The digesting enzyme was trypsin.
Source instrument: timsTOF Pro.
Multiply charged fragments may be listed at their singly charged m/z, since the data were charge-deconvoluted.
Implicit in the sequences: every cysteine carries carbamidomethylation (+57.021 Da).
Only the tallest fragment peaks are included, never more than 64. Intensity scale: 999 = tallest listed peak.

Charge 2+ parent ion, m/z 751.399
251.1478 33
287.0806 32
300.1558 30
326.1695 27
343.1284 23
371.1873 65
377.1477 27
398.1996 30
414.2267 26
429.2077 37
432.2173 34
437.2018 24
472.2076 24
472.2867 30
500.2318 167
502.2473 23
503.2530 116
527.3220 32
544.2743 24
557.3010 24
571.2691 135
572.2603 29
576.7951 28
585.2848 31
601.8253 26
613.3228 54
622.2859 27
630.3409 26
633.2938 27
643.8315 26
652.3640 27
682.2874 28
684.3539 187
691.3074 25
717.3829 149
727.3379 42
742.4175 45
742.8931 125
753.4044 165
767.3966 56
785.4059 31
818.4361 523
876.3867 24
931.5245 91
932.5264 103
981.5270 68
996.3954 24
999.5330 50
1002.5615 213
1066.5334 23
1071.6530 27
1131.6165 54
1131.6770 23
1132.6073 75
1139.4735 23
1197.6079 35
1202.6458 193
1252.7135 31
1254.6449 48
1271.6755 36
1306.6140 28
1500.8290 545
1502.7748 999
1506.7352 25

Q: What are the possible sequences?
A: AEVAEALTK(hib)AEAGR [90%]

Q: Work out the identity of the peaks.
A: y4 432.2173, y5 503.2530, y6 717.3829, y7 818.4361, y8 931.5245, y9 1002.5615, y10 1131.6165, y11 1202.6458, y11^2 601.8253, b3 300.1558, b4 371.1873, b5 500.2318, b6 571.2691, b7 684.3539, b8 785.4059, b9 999.5330, y10-18^2 557.3010, b8-18 767.3966, b9-18 981.5270, parent-17^2 742.8931, y8 M+1 932.5264

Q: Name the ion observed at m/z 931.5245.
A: For m/z 931.5245, the assignment is y8: the last 8 residues (LTKAEAGR), charge 1+.

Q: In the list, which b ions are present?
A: b3, b4, b5, b6, b7, b8 and b9.